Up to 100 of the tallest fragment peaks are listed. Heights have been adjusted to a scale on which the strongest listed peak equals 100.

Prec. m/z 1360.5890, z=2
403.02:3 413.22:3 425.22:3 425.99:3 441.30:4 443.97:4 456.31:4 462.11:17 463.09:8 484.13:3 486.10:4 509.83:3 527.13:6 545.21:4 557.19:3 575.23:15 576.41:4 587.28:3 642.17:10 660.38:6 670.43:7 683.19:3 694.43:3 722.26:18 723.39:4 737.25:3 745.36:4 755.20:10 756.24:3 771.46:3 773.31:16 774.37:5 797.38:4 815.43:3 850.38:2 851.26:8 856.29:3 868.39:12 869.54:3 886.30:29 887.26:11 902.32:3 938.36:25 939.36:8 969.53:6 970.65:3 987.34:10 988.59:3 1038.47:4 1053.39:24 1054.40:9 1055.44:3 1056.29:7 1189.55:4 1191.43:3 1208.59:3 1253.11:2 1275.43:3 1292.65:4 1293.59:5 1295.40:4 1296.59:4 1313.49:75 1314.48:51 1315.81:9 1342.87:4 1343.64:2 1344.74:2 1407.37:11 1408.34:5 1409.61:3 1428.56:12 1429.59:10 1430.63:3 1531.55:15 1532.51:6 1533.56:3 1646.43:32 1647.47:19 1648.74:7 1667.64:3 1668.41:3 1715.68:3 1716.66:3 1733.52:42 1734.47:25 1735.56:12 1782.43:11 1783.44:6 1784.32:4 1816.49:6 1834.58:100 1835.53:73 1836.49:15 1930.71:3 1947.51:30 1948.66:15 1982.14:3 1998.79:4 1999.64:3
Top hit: TDADAADLITSDCDPYDSEFITGER, probability 99%
Modifications: none; Backbone bonds with an ion: 15 of 24; Source protein: Isocitrate lyase (aceA, P0A9G6); Residues the ladder does not order: T1-D4, D7-L8, P15-Y16, T22-R25
Peaks accounted for:
ion	m/z
b4	403.02
y4	462.11
b6-H2O	527.13
b6	545.21
y5-H2O	557.19
y5	575.23
y5 iso1	576.41
b7-H2O	642.17
y6	722.26
y6 iso1	723.39
a8	745.36
b8-H2O	755.20
b8	773.31
b8 iso1	774.37
y7	851.26
b9-H2O	868.39
b9-H2O iso1	869.54
b9	886.30
b9 iso1	887.26
y8	938.36
y8 iso1	939.36
b10	987.34
y9	1053.39
y9 iso1	1054.40
b11-H2O	1056.29
b12	1189.55
y11-H2O	1295.40
y11-H2O iso1	1296.59
y11	1313.49
y11 iso1	1314.48
b14	1407.37
b14 iso1	1408.34
y12	1428.56
y12 iso1	1429.59
y13	1531.55
y13 iso1	1532.51
y14	1646.43
y14 iso1	1647.47
b16	1667.64
y15	1733.52
y15 iso1	1734.47
y16	1834.58
y16 iso1	1835.53
y17-NH3	1930.71
b19	1998.79
b19 iso1	1999.64

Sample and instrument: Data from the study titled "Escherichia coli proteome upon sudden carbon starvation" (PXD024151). Sample from Escherichia coli. The study compares the proteome of Escherichia coli in exponential growth in LB with cells that were suddenly shifted to carbon-free M9 salts for 4 hours. Each condition has two biological replicates, analysed label-free. Experimental condition: material: cells. Enzymatic digestion was performed using trypsin. How were the spectra acquired? On LTQ Orbitrap Elite, using CID. Low-resolution MS/MS; allow 0.5 m/z on fragment masses.